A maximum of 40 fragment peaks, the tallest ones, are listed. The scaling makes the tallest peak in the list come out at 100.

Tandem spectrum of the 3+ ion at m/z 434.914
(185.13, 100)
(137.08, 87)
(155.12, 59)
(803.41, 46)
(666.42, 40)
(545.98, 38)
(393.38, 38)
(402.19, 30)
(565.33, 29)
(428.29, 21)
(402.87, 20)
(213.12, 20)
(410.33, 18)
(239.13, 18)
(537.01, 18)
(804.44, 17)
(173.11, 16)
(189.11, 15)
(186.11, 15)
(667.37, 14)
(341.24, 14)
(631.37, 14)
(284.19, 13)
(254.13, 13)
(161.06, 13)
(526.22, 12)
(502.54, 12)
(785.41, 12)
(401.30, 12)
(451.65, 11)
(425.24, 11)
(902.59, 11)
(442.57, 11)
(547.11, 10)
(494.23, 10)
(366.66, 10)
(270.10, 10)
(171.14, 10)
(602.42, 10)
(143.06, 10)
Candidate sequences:
#1 VLSTVHTHSSVK(+8) (prob. 0.99)
Modifications: a heavy SILAC label on K12
Formula: C50[13C]6H95N15[15N]2O18
Protein match: Aminoacyl tRNA synthase complex-interacting multifunctional protein 2 (AIMP2, Q13155)
Protein positions: 148-159
Residues whose order the peaks leave open: none
Assigned peaks: y1 at 155.12; y2 at 254.13; y3 at 341.24; y3++ at 171.14; y4 at 428.29; y5 at 565.33; y6 at 666.42; y7 at 803.41; y7++ at 402.19; y8 at 902.59; y8++ at 451.65; y9++ at 502.54; y10++ at 545.98; y11++ at 602.42; b2 at 213.12; b4 at 401.30; y1-H2O at 137.08; y4-H2O at 410.33; y7-H2O at 785.41; y7-H2O++ at 393.38; a2 at 185.13; y6 isotope at 667.37; y7 isotope at 804.44

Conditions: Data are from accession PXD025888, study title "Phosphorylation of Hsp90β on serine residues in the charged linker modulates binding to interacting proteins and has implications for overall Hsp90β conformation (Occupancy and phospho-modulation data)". The sample material stems from Homo sapiens. Instrument | Orbitrap Fusion. Fragment masses are of low resolution, good to about 0.5 m/z.